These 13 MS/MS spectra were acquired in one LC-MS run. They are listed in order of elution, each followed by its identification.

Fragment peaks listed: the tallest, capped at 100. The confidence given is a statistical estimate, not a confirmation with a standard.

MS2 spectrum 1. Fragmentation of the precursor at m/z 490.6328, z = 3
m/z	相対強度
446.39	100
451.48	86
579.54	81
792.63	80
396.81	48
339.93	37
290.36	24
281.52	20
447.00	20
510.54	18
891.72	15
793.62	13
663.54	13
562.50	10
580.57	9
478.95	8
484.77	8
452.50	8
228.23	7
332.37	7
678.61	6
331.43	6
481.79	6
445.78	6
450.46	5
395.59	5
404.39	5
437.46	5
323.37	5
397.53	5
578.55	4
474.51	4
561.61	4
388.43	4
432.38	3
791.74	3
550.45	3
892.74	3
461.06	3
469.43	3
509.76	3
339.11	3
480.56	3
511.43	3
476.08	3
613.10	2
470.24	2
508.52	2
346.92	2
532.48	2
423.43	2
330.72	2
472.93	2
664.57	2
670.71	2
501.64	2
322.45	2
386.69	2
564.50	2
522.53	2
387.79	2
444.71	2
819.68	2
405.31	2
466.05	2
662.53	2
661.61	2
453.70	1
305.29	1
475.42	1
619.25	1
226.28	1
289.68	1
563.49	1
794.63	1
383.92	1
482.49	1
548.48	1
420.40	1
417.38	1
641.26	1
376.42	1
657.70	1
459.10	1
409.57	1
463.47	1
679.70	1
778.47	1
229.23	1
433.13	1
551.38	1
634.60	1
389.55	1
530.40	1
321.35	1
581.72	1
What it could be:
#1 [+304.2071]-ASSLEVQK[+304.2071] (very high, 99%)
Mass error: +1.3 ppm; Intensity explained: 74%; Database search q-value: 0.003
Fragment ions:
446.39	b6 2+
451.48	y1
579.54	y2
792.63	b5
396.81	b5 2+
339.93	y3 2+
290.36	y2 2+
510.54	b7 2+
891.72	b6
793.62	b5 iso1
663.54	b4
562.50	y2-NH3
580.57	y2 iso1
484.77	precursor-H2O 3+
452.50	y1 iso1
332.37	b4 2+
678.61	y3
404.39	y4 2+
550.45	b3
892.74	b6 iso1
461.06	y5 2+
532.48	b3-H2O
664.57	b4 iso1
563.49	y2-NH3 iso1
679.70	y3 iso1
551.38	b3 iso1

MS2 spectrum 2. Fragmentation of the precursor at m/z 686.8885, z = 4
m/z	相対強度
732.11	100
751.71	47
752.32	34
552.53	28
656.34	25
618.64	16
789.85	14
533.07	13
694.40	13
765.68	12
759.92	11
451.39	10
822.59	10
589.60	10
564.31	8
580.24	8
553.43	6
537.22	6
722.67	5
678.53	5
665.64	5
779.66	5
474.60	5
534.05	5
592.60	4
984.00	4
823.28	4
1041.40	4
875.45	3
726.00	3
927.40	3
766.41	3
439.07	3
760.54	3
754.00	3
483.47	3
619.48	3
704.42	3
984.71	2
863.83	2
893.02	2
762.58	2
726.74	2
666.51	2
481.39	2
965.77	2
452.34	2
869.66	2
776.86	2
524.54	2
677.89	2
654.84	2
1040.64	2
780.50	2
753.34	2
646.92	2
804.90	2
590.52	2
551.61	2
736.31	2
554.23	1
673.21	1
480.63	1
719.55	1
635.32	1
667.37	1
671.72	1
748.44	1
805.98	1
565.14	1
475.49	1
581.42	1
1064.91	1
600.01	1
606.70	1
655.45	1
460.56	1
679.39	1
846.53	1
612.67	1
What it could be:
#1 [+304.2071]-HFLEESEK[+304.2071]EDLNITK[+304.2071] (very high, 99%)
Mass error: +1.3 ppm; Intensity explained: 45%; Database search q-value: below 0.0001
Fragment ions:
732.11	b13 3+
552.53	y2
656.34	b11 3+
618.64	b10 3+
694.40	b12 3+
765.68	b14 3+
451.39	y1
553.43	y2 iso1
665.64	y3
779.66	y4
666.51	y3 iso1
452.34	y1 iso1
869.66	b9 2+
780.50	y4 iso1

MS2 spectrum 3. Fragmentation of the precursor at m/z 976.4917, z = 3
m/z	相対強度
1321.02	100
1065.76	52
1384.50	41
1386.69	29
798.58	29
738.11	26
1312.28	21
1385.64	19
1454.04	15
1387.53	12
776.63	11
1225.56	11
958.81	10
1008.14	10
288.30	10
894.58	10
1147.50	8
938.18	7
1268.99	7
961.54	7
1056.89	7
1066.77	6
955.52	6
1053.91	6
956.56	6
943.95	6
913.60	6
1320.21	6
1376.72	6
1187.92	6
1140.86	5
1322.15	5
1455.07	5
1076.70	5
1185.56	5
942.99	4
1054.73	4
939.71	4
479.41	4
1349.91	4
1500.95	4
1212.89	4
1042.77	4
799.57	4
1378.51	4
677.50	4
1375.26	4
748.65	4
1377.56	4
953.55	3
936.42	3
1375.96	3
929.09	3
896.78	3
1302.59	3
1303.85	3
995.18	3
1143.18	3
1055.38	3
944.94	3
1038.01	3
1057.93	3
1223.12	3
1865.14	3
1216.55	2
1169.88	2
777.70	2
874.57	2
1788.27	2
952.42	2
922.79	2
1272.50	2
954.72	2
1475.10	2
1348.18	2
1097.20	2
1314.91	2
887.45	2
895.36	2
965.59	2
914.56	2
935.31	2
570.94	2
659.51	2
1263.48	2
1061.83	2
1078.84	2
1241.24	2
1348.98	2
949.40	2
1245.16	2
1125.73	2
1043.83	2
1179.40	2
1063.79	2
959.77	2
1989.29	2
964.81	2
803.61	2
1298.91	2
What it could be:
#1 [+304.2071]-SSPTVYNSPTDK[+304.2071]EDYMTDLR (very high, 99%)
Mass error: +0.6 ppm; Intensity explained: 53%; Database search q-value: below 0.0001
Fragment ions:
1321.02	b18 2+
1065.76	b14 2+
798.58	y6
738.11	y9 2+
1454.04	b11
776.63	b5
1225.56	y18 2+
1008.14	b13 2+
288.30	y2
894.58	y12 2+
1147.50	b15 2+
938.18	y13 2+
1268.99	y19 2+
1053.91	b7
943.95	b12 2+
913.60	y7
1140.86	b8
1455.07	b11 iso1
1076.70	y15 2+
1054.73	b7 iso1
939.71	b6
479.41	b2
1212.89	b16 2+
1042.77	y8
799.57	y6 iso1
677.50	b4
995.18	y14 2+
777.70	b5 iso1
1475.10	y9
914.56	y7 iso1
1043.83	y8 iso1

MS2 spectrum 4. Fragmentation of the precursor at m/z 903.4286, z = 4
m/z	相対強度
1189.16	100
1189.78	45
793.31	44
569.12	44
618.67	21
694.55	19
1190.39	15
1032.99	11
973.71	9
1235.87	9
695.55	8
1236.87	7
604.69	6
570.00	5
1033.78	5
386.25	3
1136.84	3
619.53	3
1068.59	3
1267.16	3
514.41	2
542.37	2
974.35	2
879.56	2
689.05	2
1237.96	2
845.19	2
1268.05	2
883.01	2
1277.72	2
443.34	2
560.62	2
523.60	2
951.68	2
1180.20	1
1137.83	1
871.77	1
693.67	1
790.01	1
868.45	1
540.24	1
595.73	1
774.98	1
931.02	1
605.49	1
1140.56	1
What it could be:
#1 [+304.2071]-FGGQPC[+57.0215]QGVPGSAPC[+57.0215]GQAGDTWSPDLHPVGGGR (high, 90%)
Mass error: +1.4 ppm; Intensity explained: 28%; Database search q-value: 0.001
Fragment ions:
569.12	b8 2+
618.67	b9 2+
694.55	b4
1235.87	b9
695.55	b4 iso1
1236.87	b9 iso1
1136.84	b8
542.37	y6
1137.83	b8 iso1

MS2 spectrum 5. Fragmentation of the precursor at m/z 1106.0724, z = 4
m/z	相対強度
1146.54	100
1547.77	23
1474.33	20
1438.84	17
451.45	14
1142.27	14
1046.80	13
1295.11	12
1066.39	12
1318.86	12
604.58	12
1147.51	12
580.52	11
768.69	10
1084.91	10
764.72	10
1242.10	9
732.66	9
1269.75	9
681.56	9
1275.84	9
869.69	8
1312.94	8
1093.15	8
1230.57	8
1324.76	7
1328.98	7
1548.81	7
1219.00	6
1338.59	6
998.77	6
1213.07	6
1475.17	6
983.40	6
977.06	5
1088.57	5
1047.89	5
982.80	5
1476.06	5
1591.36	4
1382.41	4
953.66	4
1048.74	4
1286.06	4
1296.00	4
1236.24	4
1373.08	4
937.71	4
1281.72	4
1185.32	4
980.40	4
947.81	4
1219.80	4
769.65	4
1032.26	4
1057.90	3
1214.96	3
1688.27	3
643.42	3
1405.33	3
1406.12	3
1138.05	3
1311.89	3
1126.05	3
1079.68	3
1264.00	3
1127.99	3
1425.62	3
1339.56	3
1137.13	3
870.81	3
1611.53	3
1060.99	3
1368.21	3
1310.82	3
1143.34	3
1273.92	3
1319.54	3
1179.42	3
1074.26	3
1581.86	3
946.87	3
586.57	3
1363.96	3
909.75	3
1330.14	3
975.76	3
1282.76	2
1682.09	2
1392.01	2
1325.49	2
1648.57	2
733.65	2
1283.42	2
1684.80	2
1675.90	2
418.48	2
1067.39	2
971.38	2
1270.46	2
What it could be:
#1 [+304.2071]-ISVPNC[+57.0215]APAASSLDGNK[+304.2071]PAESSLAFSNEETSTEK[+304.2071] (very high, 99%)
Mass error: +1.8 ppm; Intensity explained: 40%; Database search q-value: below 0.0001
Fragment ions:
1146.54	b17 2+
1547.77	b25 2+
451.45	y1
1046.80	b7
1295.11	b20 2+
1066.39	y17 2+
604.58	b3
580.52	y2
768.69	y4
681.56	y3
869.69	y5
998.77	y6
1047.89	b7 iso1
769.65	y4 iso1
1214.96	b9
870.81	y5 iso1
1310.82	y9-H2O
586.57	b3-H2O
975.76	b6
418.48	b1

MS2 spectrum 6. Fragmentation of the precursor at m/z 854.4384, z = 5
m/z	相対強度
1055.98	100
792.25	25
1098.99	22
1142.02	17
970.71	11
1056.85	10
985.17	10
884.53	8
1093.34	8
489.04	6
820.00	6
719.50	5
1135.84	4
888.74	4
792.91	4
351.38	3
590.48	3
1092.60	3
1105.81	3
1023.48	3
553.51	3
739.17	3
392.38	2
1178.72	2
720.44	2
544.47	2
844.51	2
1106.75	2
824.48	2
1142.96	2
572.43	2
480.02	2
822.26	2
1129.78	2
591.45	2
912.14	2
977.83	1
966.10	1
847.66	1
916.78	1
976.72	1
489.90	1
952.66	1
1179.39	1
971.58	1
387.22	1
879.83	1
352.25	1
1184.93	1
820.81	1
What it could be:
#1 [+304.2071]-SPTEQEEPDPANLEVDHDFFQDK[+304.2071]VWPHLALR (high, 90%)
Mass error: +2.0 ppm; Intensity explained: 4%; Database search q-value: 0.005
Fragment ions:
719.50	b4
590.48	b3
392.38	b1
720.44	b4 iso1

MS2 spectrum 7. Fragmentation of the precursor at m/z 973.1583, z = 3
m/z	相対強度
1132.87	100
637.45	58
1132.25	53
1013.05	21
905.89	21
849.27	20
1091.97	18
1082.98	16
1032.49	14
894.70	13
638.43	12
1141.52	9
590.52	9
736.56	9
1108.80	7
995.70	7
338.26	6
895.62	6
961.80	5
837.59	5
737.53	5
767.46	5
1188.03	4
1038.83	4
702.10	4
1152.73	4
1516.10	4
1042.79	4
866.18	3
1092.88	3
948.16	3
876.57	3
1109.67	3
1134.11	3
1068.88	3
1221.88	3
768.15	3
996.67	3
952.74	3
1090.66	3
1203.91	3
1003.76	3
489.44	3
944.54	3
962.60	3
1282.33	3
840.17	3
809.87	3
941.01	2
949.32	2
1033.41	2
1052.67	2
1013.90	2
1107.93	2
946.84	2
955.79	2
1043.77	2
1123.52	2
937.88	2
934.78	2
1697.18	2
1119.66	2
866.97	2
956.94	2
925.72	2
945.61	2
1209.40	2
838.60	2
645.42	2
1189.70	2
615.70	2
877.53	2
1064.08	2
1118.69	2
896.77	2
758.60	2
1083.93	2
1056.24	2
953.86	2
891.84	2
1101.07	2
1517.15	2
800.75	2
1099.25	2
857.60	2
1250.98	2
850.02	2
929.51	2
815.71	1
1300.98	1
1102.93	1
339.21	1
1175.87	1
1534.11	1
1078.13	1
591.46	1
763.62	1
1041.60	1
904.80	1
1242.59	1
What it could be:
#1 [+304.2071]-ALTPQC[+57.0215]GSGEDLYILTGTVPSDYR (very high, 99%)
Mass error: +1.1 ppm; Intensity explained: 54%; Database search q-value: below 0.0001
Fragment ions:
637.45	y5
1132.25	b19-H2O 2+
905.89	b14 2+
849.27	b13 2+
1091.97	b18 2+
1082.98	b18-H2O 2+
1032.49	b17-H2O 2+ or b7
894.70	y8
638.43	y5 iso1
1141.52	b19 2+
590.52	b3
736.56	y6
1108.80	y10
995.70	y9
338.26	y2
895.62	y8 iso1
837.59	y7
737.53	y6 iso1
876.57	y8-H2O
1109.67	y10 iso1
1221.88	y11
996.67	y9 iso1
1090.66	y10-H2O
1003.76	b16-H2O 2+
489.44	b2
840.17	b13-H2O 2+
1697.18	b13
1119.66	b8
838.60	y7 iso1
877.53	y8-H2O iso1
591.46	b3 iso1

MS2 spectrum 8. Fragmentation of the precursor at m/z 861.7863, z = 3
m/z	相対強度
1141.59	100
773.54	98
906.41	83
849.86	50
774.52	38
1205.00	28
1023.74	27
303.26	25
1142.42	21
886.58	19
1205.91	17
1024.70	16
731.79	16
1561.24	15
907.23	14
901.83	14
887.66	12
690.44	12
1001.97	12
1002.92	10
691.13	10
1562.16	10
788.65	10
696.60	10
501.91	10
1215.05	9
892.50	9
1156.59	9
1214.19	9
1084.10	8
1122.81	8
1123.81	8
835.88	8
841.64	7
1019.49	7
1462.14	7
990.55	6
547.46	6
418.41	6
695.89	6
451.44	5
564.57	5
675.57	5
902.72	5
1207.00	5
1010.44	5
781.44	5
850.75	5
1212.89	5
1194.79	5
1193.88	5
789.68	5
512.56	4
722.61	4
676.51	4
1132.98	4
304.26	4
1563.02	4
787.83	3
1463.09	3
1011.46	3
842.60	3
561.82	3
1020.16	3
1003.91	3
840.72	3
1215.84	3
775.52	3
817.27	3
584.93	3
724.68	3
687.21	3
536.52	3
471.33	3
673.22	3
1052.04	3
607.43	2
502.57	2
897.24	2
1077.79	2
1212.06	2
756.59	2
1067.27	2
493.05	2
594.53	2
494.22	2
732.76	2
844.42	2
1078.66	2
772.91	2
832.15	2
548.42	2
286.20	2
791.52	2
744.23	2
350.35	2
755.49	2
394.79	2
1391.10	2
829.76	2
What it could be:
#1 [+304.2071]-IEQLLTSDWAVHIPEEDQR (very high, 99%)
Mass error: +2.7 ppm; Intensity explained: 64%; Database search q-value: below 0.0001
Fragment ions:
1141.59	b17 2+
773.54	y6
906.41	b13 2+
849.86	b12 2+
774.52	y6 iso1
1205.00	b8
1023.74	y8
303.26	y2
886.58	y7
1205.91	b8 iso1
1024.70	y8 iso1
731.79	b10 2+
1561.24	b11
901.83	b5
887.66	y7 iso1
690.44	y11 2+
1562.16	b11 iso1
788.65	b4
1122.81	y9
1462.14	b10
675.57	b3
902.72	b5 iso1
1193.88	y10
789.68	b4 iso1
1463.09	b10 iso1
756.59	y6-NH3
1391.10	b9

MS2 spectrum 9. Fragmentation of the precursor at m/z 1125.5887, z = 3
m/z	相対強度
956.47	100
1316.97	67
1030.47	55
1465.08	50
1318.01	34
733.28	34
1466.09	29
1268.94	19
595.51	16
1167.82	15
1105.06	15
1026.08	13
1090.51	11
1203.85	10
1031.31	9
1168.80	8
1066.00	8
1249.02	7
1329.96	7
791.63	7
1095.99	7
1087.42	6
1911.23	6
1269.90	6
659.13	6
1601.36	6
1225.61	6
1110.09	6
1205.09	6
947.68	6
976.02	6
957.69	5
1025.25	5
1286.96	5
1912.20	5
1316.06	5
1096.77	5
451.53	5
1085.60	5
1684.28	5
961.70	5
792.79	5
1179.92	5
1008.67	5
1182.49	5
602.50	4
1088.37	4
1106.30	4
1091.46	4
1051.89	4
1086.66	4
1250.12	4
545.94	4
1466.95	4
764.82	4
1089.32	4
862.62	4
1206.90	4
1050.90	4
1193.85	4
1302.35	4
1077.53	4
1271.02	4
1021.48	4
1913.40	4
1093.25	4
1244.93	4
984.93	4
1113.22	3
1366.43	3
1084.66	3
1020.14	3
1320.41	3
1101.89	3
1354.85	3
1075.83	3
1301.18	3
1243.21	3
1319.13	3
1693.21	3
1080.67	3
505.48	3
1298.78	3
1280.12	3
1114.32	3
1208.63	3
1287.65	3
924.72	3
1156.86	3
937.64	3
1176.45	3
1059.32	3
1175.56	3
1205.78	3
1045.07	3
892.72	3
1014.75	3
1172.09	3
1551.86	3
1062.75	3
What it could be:
#1 [+304.2071]-EEGGGQVELIPNGVNIPVTPQNVYEYVR (high, 90%)
Mass error: -1.1 ppm; Intensity explained: 57%; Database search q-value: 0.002
Fragment ions:
956.47	b16 2+
1316.97	b10
1030.47	y18 2+
1465.08	y12
1318.01	b10 iso1
733.28	y12 2+
1466.09	y12 iso1
1268.94	y10
1167.82	y9
1105.06	b19 2+
1090.51	b8
1203.85	b9
1168.80	y9 iso1
1911.23	b16
1269.90	y10 iso1
1912.20	b16 iso1
961.70	b7
1091.46	b8 iso1
862.62	b6

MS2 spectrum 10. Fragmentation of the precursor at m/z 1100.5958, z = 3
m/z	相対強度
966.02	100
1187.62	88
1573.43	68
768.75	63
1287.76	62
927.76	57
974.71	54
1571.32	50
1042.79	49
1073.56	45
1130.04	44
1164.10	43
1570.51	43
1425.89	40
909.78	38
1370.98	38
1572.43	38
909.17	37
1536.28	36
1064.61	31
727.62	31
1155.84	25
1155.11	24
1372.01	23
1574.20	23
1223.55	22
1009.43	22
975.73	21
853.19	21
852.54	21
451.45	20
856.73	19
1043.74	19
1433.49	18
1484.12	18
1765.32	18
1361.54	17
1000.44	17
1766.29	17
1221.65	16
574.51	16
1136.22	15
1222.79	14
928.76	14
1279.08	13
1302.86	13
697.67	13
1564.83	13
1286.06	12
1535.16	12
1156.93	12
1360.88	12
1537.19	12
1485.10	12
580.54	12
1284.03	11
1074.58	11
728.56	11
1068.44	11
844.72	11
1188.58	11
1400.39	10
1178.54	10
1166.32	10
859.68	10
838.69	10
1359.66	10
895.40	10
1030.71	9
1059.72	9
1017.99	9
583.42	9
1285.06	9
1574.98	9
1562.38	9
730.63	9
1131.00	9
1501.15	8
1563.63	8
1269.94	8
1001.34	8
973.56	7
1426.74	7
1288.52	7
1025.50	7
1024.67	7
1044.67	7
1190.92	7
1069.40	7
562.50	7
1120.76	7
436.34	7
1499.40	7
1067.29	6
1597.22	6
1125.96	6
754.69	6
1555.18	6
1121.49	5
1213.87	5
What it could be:
#1 [+304.2071]-MFFEDEK[+304.2071]PALLSQIDAEFEK[+304.2071] (very high, 99%)
Mass error: +1.2 ppm; Intensity explained: 54%; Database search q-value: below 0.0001
Fragment ions:
966.02	b11 2+
1187.62	b15 2+
768.75	b7 2+
927.76	y5
974.71	b5
1042.79	y6
1073.56	b13 2+
1130.04	b14 2+
1164.10	y15 2+
1370.98	y9
909.17	b10 2+
727.62	y3
1155.84	y7
1372.01	y9 iso1
1009.43	b12 2+
975.73	b5 iso1
451.45	y1
856.73	y4
1043.74	y6 iso1
1484.12	y10
1765.32	y13
1000.44	b12-H2O 2+
1766.29	y13 iso1
1221.65	y16 2+
928.76	y5 iso1
1286.06	y17 2+
1156.93	y7 iso1
1360.88	b18 2+
1485.10	y10 iso1
580.54	y2
1284.03	y8
728.56	y3 iso1
1178.54	b15-H2O 2+
859.68	b4
838.69	y4-H2O
1359.66	y18 2+
583.42	b2
1285.06	y8 iso1
730.63	b3
1024.67	y6-H2O
562.50	y2-H2O
1120.76	b14-H2O 2+
436.34	b1
1597.22	y11
1213.87	b16-H2O 2+

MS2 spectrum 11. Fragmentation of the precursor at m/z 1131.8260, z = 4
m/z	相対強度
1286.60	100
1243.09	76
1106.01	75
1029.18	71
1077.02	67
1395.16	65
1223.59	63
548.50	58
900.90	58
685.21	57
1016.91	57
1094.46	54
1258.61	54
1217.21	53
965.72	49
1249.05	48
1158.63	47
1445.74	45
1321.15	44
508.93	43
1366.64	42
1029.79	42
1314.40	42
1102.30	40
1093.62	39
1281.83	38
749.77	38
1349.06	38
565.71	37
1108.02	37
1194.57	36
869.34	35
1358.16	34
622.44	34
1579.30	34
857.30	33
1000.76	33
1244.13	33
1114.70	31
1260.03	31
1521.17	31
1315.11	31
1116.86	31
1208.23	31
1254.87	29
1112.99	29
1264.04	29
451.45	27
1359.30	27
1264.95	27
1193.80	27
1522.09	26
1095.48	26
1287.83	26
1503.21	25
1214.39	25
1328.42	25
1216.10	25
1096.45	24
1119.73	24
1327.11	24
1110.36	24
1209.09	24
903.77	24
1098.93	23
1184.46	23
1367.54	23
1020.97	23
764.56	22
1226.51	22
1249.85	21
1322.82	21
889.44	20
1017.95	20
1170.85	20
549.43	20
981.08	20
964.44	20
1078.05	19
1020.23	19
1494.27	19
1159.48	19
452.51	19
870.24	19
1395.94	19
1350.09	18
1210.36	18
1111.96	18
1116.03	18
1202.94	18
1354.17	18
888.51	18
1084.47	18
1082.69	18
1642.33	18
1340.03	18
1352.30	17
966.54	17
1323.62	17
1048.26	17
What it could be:
#1 [+304.2071]-LLTAAELLLDYDTGSEEAEEGAESSQEPVAHTVSEPK[+304.2071] (very high, 99%)
Mass error: +3.8 ppm; Intensity explained: 28%; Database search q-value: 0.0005
Fragment ions:
1243.09	b9
1106.01	b18 2+
548.50	y2
900.90	y14 2+
685.21	y10 2+
1016.91	b7
1366.64	y23 2+
1093.62	y18 2+
749.77	y11 2+
1358.16	b10
857.30	y13 2+
1244.13	b9 iso1
1521.17	b11
1208.23	y31 3+
451.45	y1
1359.30	b10 iso1
1193.80	y20 2+
1522.09	b11 iso1
903.77	b6
764.56	y4
1322.82	y22 2+
1017.95	b7 iso1
549.43	y2 iso1
1111.96	b8-H2O
1340.03	b10-H2O

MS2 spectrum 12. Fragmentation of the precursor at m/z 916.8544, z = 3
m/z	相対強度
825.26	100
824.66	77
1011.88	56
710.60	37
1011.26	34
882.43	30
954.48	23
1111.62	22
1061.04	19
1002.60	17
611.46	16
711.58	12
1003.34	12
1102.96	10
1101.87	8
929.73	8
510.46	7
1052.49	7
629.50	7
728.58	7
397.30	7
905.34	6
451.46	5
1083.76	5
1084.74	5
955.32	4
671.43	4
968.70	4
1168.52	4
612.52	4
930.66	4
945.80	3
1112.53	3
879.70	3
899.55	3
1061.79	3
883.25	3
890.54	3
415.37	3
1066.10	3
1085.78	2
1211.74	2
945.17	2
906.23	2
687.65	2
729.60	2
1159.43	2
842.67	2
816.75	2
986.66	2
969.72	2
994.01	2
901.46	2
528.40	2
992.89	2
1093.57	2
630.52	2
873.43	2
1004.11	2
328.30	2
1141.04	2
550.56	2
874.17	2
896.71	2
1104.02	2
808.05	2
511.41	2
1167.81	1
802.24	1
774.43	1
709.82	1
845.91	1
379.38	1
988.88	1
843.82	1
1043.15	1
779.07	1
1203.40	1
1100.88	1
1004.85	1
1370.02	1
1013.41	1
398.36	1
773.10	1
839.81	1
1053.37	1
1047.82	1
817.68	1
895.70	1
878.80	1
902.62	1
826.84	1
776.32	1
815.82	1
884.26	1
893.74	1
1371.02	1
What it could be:
#1 [+42.0106]-ATLSLTVNSGDPPLGALLAVEHVK[+304.2071] (very high, 99%)
Mass error: +0.7 ppm; Intensity explained: 52%; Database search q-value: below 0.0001
Fragment ions:
824.66	y13 2+
710.60	b7-H2O
1011.26	y17 2+
882.43	y14 2+ or b18 2+
954.48	y16 2+
1111.62	y19 2+
1061.04	y18 2+
611.46	b6-H2O
711.58	b7-H2O iso1
1102.96	y19-NH3 2+
929.73	b9
510.46	b5-H2O
629.50	b6
728.58	b7
397.30	b4-H2O
451.46	y1
1083.76	b11-H2O
612.52	b6-H2O iso1
930.66	b9 iso1
415.37	b4
945.17	y16-H2O 2+
687.65	y3
729.60	b7 iso1
842.67	b8
630.52	b6 iso1
511.41	b5-H2O iso1
843.82	b8 iso1
398.36	b4-H2O iso1

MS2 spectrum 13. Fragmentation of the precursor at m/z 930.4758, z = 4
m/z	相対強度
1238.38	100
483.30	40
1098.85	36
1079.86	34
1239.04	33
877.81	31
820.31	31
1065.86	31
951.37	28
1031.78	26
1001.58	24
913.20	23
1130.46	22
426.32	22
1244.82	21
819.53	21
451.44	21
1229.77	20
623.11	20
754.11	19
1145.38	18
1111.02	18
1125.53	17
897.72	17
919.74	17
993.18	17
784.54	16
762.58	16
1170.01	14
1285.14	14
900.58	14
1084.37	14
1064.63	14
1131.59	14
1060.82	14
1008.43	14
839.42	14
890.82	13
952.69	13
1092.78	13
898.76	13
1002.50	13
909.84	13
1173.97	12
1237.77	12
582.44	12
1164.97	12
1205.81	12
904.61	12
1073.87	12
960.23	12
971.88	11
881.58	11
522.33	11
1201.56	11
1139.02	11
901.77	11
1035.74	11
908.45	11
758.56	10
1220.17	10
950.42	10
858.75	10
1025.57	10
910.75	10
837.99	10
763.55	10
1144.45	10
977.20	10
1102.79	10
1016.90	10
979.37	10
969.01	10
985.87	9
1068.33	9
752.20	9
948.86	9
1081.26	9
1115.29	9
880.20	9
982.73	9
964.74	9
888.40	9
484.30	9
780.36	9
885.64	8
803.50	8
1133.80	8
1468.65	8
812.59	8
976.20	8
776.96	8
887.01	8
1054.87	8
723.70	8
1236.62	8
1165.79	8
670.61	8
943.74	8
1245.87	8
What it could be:
#1 [+304.2071]-ILHTLLASGEDALDFTQESEPSYISDVGPPGR (very high, 99%)
Mass error: +1.1 ppm; Intensity explained: 30%; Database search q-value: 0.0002
Fragment ions:
1238.38	b20 2+
483.30	y5
877.81	b14 2+
820.31	b13 2+
1065.86	b17 2+
951.37	b15 2+
1001.58	b16 2+
1130.46	b18 2+
426.32	y4
1244.82	y12
897.72	y9
784.54	y8
1060.82	y10
1173.97	b19 2+
582.44	y6
484.30	y5 iso1
1468.65	b24 2+
670.61	b10 2+
1245.87	y12 iso1

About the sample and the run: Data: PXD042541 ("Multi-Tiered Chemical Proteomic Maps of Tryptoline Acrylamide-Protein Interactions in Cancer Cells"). Organism of origin: Homo sapiens. Human cancer cells treated with alkynylated stereoprobes; labelled proteins enriched and analysed by multiplexed chemoproteomic LC-MS/MS on Orbitrap Fusion/Eclipse. The sample: strain: Ramos; material: cells. Protease for the digest: trypsin. Spectra were acquired by CID fragmentation. Fragments were measured at unit resolution, so match them within 0.5 m/z.